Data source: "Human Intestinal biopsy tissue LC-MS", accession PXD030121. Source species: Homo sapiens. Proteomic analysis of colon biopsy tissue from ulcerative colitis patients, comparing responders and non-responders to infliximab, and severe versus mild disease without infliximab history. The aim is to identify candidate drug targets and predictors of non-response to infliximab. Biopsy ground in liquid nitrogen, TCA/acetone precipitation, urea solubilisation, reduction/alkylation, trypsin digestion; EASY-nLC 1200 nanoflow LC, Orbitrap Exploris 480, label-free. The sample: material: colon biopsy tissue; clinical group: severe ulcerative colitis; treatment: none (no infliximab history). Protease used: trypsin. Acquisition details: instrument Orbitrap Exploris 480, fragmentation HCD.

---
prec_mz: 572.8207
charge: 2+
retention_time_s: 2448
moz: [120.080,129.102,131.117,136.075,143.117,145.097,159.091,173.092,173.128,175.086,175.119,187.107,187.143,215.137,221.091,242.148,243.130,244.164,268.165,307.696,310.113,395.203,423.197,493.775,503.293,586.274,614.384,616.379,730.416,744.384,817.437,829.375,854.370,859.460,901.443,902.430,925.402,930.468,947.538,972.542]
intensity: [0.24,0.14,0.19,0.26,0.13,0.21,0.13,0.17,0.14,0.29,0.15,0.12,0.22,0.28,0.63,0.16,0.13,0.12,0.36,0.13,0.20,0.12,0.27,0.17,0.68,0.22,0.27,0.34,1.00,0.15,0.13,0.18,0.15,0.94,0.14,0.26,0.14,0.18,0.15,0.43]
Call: ATLENITNLR
Match probability: 99%
Lower-ranked matches: -
Modifications: none
Monoisotopic mass: 1143.6248 Da
Error: +1.8 ppm
Intensity explained: 46%
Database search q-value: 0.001
Protein match: CXXC motif containing zinc binding protein (CZIB, Q9NWV4)
Observed mass: 1143.627 Da
Peaks accounted for: a2 145.10, b2 173.09, y1 175.12, TL-CO internal 187.14, TL internal 215.14, b3-H2O 268.17, y4 503.29, y5 616.38, y6 730.42, y7 859.46, y8 972.54